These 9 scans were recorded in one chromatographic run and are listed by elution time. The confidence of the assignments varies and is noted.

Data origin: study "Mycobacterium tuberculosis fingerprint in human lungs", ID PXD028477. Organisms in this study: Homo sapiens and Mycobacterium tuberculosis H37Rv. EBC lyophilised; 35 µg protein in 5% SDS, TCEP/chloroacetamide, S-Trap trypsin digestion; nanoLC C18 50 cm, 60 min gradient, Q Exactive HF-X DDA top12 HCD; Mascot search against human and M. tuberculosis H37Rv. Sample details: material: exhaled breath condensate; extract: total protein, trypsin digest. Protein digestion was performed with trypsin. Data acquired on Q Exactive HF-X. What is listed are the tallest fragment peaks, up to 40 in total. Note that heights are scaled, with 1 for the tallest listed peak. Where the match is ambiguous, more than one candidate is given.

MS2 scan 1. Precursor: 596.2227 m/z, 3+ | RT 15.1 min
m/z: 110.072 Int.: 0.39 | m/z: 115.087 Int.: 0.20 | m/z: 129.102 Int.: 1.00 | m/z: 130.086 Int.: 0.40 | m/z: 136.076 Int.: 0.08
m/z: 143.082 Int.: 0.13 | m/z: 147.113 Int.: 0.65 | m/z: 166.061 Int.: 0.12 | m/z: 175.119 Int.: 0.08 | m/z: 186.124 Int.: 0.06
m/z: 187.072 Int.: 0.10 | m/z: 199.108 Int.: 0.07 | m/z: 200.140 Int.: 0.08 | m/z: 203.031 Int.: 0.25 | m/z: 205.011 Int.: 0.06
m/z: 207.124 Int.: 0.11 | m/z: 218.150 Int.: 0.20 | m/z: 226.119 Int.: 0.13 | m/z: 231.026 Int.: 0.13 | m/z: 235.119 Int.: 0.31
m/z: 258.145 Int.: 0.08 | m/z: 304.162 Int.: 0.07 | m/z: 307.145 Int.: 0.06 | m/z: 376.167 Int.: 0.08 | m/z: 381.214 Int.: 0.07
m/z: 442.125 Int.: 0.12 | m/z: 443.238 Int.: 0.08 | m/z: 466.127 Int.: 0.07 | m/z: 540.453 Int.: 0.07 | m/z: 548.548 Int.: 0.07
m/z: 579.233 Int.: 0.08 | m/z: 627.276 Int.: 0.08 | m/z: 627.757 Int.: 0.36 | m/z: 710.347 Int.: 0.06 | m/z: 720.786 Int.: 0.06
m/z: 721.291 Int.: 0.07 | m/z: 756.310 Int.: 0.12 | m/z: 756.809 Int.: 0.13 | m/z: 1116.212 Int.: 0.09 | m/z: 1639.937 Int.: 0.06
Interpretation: none found

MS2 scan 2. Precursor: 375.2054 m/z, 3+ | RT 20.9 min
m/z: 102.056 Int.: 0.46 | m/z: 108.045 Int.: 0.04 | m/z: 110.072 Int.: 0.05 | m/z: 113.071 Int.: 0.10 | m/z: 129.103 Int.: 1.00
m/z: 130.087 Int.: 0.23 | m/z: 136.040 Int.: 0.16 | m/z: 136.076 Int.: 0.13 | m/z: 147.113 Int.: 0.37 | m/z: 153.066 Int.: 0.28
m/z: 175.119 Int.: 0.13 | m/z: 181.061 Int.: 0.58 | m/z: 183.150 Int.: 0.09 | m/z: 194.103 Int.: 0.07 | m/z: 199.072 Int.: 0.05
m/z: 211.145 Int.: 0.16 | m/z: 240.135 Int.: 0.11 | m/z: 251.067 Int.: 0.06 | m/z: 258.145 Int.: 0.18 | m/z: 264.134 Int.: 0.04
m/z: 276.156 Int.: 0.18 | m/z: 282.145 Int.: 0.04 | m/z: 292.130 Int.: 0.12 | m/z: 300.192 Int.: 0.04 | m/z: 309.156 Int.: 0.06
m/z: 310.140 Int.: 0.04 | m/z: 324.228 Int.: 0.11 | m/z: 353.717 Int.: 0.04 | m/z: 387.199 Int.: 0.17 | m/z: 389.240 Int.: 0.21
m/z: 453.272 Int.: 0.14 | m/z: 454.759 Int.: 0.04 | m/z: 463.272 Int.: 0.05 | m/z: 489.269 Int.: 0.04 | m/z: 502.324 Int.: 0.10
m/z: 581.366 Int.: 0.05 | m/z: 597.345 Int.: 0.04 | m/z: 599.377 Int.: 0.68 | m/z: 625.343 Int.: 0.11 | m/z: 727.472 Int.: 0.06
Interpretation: unknown

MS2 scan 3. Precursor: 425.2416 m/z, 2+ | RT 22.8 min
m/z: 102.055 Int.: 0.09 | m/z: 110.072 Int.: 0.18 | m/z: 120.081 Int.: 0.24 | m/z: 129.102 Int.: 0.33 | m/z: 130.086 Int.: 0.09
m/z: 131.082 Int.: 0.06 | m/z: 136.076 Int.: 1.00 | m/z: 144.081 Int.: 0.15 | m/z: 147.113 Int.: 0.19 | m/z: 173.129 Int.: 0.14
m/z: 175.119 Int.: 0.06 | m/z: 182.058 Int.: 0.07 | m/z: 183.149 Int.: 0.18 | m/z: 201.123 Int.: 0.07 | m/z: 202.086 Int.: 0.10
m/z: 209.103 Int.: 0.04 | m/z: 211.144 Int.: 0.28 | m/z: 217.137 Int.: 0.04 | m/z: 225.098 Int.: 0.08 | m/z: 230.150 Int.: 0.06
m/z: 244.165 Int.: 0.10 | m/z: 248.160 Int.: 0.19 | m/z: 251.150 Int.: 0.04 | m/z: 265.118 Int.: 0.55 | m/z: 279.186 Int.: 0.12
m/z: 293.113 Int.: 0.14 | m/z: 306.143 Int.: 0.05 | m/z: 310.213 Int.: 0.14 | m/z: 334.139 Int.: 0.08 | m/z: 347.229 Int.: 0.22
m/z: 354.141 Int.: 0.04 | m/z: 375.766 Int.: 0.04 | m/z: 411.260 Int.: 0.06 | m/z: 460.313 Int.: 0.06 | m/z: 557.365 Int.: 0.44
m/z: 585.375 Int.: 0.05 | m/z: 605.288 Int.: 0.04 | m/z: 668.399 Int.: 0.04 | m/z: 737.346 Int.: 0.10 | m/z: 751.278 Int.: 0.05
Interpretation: YEPIVTK (0.90)
Protein's organism: Homo sapiens
Interpreted peaks:
mz,ion
102.06,E immonium
129.10,y1-H2O
130.09,y1-NH3
136.08,Y immonium
147.11,y1
173.13,internal VT-CO
183.15,internal PI-CO
201.12,internal VT
211.14,internal PI
230.15,y2-H2O
248.16,y2
265.12,a2
279.19,y5(2+)
293.11,b2
310.21,internal PIV
347.23,y3
411.26,internal PIVT
460.31,y4
557.37,y5
668.40,y6-H2O

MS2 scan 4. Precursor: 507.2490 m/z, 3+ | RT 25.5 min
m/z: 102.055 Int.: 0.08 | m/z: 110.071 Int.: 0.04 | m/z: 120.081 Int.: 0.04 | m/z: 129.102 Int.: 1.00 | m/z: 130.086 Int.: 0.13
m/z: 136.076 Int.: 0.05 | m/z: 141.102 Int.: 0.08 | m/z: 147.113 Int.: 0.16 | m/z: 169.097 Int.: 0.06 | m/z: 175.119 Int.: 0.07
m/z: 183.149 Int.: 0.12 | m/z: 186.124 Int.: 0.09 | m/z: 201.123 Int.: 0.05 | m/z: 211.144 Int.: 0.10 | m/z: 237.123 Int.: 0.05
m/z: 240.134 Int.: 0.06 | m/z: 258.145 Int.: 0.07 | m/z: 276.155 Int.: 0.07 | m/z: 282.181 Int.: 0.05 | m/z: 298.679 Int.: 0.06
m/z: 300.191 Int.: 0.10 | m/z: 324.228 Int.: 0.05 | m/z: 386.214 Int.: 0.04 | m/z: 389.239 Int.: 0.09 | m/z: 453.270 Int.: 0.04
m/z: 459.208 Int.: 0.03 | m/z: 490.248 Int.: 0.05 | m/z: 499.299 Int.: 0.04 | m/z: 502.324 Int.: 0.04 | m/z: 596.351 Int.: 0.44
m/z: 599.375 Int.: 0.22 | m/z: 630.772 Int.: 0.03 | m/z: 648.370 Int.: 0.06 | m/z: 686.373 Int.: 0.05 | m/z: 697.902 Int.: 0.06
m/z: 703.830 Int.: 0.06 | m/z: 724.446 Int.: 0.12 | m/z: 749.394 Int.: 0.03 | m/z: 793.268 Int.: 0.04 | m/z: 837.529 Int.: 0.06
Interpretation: no reliable match

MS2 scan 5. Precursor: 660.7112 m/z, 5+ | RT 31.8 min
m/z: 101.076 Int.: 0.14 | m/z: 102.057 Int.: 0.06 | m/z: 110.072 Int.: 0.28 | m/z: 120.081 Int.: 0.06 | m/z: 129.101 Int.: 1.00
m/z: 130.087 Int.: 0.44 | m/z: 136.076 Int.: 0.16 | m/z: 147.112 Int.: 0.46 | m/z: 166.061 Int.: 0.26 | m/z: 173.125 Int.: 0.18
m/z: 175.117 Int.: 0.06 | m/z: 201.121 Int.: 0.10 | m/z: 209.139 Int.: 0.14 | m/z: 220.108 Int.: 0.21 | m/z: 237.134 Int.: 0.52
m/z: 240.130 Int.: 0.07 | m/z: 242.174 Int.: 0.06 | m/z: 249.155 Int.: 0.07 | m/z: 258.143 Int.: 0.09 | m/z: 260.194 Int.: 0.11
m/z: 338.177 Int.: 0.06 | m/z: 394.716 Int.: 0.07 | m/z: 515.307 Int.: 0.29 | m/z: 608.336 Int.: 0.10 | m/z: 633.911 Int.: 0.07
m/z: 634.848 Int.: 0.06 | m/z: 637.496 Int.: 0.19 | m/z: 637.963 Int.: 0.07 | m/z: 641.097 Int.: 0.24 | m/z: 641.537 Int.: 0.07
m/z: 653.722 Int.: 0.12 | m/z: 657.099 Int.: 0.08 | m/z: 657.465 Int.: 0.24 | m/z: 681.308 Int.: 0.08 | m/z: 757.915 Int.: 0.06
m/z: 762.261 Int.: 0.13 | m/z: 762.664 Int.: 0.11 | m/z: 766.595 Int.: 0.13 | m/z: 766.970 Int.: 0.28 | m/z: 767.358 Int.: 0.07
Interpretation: unidentified

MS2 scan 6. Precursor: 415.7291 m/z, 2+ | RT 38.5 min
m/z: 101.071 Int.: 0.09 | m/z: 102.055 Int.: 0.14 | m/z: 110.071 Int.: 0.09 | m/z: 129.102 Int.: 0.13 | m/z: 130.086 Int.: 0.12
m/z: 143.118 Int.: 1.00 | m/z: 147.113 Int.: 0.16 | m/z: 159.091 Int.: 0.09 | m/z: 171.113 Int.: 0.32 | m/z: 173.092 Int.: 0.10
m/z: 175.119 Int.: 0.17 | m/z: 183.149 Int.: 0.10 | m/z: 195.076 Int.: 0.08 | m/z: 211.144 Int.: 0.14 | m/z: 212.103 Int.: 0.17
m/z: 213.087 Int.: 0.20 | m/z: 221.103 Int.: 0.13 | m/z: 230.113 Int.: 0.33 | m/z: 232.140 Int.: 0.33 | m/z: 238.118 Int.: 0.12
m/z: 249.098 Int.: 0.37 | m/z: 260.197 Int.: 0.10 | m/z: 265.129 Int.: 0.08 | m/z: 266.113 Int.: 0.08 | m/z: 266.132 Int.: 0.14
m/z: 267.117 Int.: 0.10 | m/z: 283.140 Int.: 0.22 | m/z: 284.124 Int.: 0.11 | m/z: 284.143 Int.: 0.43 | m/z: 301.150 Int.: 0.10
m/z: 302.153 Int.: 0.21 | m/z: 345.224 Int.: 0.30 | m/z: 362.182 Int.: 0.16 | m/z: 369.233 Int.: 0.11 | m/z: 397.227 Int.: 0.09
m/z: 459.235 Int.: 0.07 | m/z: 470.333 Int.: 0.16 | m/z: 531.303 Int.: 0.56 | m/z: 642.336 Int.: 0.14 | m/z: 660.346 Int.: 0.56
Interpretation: GLEWLGR (0.85)
Interpreted peaks:
mz,ion
102.06,E immonium
143.12,a2
159.09,W immonium
171.11,b2
175.12,y1
232.14,y2
345.22,y3
531.30,y4
642.34,y5-H2O
660.35,y5

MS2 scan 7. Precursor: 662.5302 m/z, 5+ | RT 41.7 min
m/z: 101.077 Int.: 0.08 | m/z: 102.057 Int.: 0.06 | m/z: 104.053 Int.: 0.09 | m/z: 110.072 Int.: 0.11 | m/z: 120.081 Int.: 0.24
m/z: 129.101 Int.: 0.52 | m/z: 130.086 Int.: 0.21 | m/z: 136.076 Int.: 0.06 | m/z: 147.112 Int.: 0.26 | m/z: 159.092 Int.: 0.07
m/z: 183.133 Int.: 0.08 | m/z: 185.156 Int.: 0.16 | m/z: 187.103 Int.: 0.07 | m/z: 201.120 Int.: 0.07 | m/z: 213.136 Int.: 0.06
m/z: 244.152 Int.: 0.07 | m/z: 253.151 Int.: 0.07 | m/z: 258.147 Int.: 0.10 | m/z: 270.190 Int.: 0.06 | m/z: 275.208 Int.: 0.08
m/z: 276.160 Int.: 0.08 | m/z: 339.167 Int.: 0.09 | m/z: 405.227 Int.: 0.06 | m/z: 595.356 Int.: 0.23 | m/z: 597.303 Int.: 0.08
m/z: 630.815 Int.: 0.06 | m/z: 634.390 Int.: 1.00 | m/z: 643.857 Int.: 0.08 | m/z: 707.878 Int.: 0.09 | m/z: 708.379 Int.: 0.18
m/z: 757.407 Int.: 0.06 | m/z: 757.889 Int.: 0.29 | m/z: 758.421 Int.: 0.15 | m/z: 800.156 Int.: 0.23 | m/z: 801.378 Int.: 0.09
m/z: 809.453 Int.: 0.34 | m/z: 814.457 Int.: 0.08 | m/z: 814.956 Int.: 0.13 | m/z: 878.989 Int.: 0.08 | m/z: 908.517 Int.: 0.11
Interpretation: not identified

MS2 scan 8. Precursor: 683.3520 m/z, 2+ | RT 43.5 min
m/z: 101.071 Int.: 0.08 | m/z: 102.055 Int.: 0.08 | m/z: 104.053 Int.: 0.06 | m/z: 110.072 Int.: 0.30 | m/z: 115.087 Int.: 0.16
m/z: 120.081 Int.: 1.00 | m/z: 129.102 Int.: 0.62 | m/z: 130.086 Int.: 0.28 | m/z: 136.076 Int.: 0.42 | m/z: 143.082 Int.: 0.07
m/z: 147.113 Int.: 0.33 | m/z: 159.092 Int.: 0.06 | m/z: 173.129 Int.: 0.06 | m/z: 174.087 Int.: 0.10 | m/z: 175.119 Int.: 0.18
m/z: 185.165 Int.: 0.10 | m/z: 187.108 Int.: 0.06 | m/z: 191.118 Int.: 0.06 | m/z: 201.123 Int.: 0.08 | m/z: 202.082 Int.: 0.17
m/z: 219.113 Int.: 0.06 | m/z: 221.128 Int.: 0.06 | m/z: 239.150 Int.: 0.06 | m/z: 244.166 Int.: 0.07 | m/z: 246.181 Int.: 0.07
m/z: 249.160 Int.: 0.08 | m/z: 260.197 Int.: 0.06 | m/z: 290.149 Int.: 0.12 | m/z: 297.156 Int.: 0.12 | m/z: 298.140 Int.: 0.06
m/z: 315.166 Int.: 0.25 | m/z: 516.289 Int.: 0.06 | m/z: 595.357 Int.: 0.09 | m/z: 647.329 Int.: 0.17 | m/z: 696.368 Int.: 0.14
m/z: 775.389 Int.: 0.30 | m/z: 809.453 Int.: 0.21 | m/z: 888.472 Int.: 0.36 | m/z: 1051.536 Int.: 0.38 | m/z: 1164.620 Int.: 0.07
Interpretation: no confident match

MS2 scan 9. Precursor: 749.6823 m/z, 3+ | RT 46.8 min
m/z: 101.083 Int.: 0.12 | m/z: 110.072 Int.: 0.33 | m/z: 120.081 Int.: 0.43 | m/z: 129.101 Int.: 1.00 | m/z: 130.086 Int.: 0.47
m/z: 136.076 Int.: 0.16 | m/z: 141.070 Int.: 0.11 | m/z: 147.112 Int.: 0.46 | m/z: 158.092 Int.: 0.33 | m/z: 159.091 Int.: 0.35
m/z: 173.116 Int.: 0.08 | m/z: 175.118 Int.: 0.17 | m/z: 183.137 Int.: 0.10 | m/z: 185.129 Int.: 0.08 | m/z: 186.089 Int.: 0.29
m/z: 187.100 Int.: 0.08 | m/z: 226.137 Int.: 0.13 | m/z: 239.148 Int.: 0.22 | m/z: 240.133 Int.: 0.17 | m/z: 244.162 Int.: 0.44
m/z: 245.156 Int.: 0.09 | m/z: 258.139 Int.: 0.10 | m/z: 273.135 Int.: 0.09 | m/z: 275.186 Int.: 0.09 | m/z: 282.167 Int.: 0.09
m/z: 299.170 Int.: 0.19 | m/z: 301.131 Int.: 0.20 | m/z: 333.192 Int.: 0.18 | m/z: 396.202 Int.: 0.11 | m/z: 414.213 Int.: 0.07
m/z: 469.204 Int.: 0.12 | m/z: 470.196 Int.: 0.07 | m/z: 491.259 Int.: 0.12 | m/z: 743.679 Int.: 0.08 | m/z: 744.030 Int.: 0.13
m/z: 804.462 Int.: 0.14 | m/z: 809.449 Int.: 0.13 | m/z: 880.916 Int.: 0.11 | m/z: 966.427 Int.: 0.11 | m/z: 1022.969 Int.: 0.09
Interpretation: unidentified